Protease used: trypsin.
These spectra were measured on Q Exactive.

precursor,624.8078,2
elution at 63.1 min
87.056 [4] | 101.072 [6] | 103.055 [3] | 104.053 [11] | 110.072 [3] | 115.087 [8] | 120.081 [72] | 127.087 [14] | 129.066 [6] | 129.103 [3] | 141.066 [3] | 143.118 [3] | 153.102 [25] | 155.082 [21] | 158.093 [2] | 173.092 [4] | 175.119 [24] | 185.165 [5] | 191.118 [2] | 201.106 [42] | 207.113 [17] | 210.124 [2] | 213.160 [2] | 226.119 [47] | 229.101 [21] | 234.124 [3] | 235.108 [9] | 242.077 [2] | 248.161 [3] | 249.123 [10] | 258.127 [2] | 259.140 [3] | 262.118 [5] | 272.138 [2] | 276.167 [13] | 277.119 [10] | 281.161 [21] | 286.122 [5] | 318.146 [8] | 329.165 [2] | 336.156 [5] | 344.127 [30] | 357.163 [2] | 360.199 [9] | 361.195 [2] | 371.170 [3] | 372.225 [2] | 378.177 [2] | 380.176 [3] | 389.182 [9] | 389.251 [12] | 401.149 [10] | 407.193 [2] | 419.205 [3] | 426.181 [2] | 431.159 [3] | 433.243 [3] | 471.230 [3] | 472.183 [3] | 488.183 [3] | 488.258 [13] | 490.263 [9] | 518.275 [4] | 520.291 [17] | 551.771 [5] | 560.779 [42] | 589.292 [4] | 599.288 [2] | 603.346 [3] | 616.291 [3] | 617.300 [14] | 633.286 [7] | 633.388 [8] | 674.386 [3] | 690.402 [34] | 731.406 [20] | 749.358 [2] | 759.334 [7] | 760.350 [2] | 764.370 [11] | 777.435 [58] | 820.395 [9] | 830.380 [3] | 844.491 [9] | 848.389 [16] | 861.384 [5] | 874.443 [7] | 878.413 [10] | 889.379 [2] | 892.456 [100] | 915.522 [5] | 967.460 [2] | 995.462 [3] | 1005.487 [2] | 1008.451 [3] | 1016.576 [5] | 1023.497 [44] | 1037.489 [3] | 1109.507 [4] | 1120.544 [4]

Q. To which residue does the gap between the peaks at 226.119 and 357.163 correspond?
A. The gap equals 131.044 and corresponds to methionine (M), which has a residue mass of 131.040.

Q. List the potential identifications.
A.
1) AGPMDSGLMLTR	99%

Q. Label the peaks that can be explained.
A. 101.072 = a2 | 104.053 = immonium M | 127.087 = internal GP-CO | 129.066 = b2 | 155.082 = internal GP | 158.093 = y1-NH3 | 175.119 = y1 | 201.106 = internal PM-CO | 226.119 = b3 | 229.101 = internal PM | 259.140 = y2-NH3 | 276.167 = y2 | 286.122 = internal GPM | 329.165 = a4 | 344.127 = internal PMD | 357.163 = b4 | 372.225 = y3-NH3 | 389.182 = internal SGLM | 389.251 = y3 | 401.149 = internal GPMD | 431.159 = internal PMDS | 472.183 = b5 | 488.183 = internal PMDSG | 520.291 = y4 | 551.771 = y10-H2O(2+) | 560.779 = y10(2+) | 589.292 = y11(2+) | 616.291 = prec-NH3(2+) | 690.402 = y6 | 777.435 = y7 | 874.443 = y8-H2O | 892.456 = y8 | 1005.487 = y9-H2O | 1023.497 = y9 | 1120.544 = y10